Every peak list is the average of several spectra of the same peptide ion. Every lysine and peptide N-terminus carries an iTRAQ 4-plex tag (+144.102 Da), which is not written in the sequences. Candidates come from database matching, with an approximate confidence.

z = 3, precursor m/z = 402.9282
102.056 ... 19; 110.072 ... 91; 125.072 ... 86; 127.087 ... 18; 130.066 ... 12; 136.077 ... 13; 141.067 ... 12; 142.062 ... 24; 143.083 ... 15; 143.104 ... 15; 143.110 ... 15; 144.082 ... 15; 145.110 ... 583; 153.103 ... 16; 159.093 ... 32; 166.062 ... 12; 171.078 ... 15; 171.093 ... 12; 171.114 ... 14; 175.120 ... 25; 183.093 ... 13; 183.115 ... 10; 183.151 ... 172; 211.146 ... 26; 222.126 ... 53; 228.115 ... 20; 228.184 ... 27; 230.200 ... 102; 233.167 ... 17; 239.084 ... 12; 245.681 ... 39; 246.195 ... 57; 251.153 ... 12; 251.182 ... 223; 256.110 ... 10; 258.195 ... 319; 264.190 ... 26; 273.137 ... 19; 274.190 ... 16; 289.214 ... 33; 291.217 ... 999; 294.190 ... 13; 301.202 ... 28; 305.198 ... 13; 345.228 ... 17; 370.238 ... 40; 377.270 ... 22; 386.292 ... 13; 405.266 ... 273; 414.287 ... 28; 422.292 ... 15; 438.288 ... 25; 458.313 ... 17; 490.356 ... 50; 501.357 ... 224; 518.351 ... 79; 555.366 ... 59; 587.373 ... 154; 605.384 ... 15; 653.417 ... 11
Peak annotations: 291.217 = y_1 +K | 501.357 = y_3 +PL | 251.182 = y_3++ | 258.195 = b_1 +I | 405.266 = b_2 +F | 518.351 = b_3 +I | 605.384 = b_4 +S | 274.190 = y_1-NH3 | 386.292 = y_2-H2O | 587.373 = b_4-H2O | 230.200 = a_1 | 377.270 = a_2 | 490.356 = a_3 | 183.151 = int(PL-CO) | 211.146 = int(PL) | 145.110 = intact tag
Proposed sequence: IFISTPLK (99%)
Modifications: only the fixed ones | Molecular formula: C53[13C]6H99N11[15N]2O13 | Backbone bonds with an ion: 6 of 7

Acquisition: Sample source (organism): Plasmodium falciparum. Peptides were fragmented with HCD.